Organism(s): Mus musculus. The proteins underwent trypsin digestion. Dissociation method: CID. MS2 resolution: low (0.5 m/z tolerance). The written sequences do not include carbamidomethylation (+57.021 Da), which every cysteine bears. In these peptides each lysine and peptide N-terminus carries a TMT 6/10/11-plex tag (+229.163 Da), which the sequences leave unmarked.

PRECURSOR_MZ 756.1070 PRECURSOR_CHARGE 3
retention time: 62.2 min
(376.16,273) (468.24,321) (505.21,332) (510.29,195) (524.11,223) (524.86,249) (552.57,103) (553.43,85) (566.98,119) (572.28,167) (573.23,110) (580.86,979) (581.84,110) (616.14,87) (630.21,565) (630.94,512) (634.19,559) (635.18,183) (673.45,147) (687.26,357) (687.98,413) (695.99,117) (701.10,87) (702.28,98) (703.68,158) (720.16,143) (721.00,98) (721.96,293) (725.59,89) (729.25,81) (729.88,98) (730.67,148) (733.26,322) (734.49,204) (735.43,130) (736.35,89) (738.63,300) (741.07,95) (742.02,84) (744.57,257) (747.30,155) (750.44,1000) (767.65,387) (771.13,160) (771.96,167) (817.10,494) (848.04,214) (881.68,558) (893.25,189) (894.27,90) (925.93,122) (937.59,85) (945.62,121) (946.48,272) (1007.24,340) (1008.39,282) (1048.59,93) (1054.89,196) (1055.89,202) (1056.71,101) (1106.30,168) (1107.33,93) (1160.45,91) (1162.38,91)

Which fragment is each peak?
[(376.16, "y1"), (505.21, "y2"), (580.86, "b6++"), (630.21, "b7++"), (634.19, "y3"), (635.18, "y3 isotope"), (687.26, "b8++"), (733.26, "y4"), (767.65, "b9++"), (817.10, "b10++"), (881.68, "b11++"), (893.25, "y5"), (894.27, "y5 isotope"), (1007.24, "y6"), (1106.30, "y7"), (1107.33, "y7 isotope"), (1160.45, "b6")]

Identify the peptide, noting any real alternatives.
KYPSIIVNCVEEK (0.99)

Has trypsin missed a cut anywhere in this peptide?
Missed after K1; count 1.